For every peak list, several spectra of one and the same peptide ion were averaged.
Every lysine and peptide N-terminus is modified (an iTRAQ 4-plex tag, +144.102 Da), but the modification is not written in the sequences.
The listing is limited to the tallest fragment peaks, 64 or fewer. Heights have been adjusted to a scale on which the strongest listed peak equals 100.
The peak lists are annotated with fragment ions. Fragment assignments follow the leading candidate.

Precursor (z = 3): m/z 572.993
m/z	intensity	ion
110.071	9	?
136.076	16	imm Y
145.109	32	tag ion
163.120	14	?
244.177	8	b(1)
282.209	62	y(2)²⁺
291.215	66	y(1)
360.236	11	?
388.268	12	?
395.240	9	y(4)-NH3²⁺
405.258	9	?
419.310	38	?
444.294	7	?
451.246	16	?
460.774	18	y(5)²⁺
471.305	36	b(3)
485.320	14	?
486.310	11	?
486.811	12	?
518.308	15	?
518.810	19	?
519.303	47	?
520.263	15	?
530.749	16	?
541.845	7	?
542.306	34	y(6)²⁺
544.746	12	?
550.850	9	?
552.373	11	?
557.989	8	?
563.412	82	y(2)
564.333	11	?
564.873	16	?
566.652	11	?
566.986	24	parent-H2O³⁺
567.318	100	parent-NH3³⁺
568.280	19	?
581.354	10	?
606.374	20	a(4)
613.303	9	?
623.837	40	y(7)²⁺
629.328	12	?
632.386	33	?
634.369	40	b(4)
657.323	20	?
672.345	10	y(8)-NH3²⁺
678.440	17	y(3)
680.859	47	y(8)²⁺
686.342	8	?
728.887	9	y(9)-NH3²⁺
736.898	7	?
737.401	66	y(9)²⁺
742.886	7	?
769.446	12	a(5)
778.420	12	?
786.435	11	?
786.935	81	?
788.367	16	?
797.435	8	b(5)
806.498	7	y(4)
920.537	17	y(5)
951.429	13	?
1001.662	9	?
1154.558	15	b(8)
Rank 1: VLNYYNQDKK
Est. probability: 99%
Lower-ranked matches: nothing close
Mods: only the fixed ones
Theoretical neutral mass: 1715.9572 Da
Order taken from the database: none

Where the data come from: The sample was taken from Plasmodium falciparum. Spectra were acquired by HCD fragmentation.